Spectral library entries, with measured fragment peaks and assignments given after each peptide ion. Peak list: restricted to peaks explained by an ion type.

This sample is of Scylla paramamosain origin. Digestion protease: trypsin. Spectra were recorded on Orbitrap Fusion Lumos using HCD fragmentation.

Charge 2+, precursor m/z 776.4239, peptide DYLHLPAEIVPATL
mass:529.240 height:100 ion:b4;
mass:642.324 height:62 ion:b5;
mass:110.071 height:57 ion:Imm-H;
mass:169.097 height:54 ion:internal-PA;
mass:233.149 height:37 ion:y2;
mass:501.245 height:36 ion:a4;
mass:270.145 height:33 ion:internal-PAT;
mass:141.102 height:31 ion:internal-PA-CO;
mass:614.329 height:25 ion:a5;
mass:383.229 height:23 ion:y4-H2O;
mass:939.456 height:23 ion:b8;
mass:401.239 height:21 ion:y4;
mass:251.150 height:18 ion:internal-LH;
mass:286.176 height:16 ion:y3-H2O;
mass:298.140 height:13 ion:internal-PAE;
mass:215.139 height:12 ion:y2-H2O;
mass:411.223 height:12 ion:internal-LPAE;
mass:223.155 height:11 ion:internal-LH-CO;
mass:173.092 height:10 ion:internal-AT;
mass:1052.539 height:8 ion:b9;
mass:279.098 height:8 ion:b2;
mass:251.102 height:7 ion:a2;
mass:252.134 height:7 ion:internal-PAT-H2O;
mass:132.102 height:6 ion:y1;
mass:810.413 height:6 ion:b7;
mass:364.234 height:5 ion:internal-LHL;
mass:243.134 height:5 ion:internal-EI;
mass:197.128 height:5 ion:internal-VP;
mass:392.181 height:5 ion:b3;
mass:136.076 height:4 ion:Imm-Y;
mass:169.134 height:4 ion:internal-VP-CO;
mass:911.462 height:4 ion:a8;
mass:414.214 height:4 ion:internal-YLH;
mass:304.186 height:4 ion:y3;
mass:510.292 height:3 ion:internal-PAEIV;
mass:1151.610 height:3 ion:b10;
mass:624.314 height:2 ion:b5-H2O;
mass:482.297 height:2 ion:y5-H2O;
mass:1024.545 height:2 ion:a9;
mass:511.230 height:2 ion:b4-H2O;
mass:527.297 height:2 ion:internal-YLHL
Confidence: secure, 99%